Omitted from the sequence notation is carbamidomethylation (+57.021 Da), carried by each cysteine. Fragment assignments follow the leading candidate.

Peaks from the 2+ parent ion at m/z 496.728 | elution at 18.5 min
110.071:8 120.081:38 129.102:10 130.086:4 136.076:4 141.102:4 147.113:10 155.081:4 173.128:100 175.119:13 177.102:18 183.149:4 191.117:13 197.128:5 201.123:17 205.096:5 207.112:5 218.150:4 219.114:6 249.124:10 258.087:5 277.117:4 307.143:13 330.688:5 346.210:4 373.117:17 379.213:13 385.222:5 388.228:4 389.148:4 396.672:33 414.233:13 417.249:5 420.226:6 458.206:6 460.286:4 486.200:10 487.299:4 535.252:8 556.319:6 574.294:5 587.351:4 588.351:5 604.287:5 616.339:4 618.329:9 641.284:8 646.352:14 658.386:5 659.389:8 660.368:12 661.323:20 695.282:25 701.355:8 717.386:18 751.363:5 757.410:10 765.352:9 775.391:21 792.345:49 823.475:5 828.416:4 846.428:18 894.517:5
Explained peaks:
| m/z | ion |
|---|---|
| 147.113 | y1+ |
| 307.143 | y2+ |
| 420.226 | y3+ |
| 535.252 | y4+ |
| 695.282 | y5+ |
| 792.345 | y6+ |
| 396.672 | y6++ |
| 201.123 | b2+ |
| 458.206 | b4+ |
| 129.102 | y1-H2O+ |
| 130.086 | y1-NH3+ |
| 173.128 | a2+ |
| 373.117 | internal PCD |
| 389.148 | internal CDI |
| 486.200 | internal LPCD |
ID: SLPCDICK
Est. probability: 0.99
Runners-up: none
Cleavages seen: 6 of 7
Protein match: Prosaposin (PSAP, P26779)
Organism: Bos taurus
Precursor neutral mass: 991.441 Da
Order not shown by the fragments: S1-L2
Likely interfering peptide: GFQAAVAAGAK/2 at m/z 495.77, with b2+ 205.096, y2+ 218.150, y4+ 346.210, b6+ 574.294, y7+ 587.351, y8+ 658.386

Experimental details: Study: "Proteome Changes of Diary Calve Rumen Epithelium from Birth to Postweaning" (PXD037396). The sample analysed here came from Bos taurus. The sample: strain: Holstein; material: rumen epithelium. The proteins were cleaved with trypsin. Mass spectrometer Q Exactive HF, fragmentation HCD.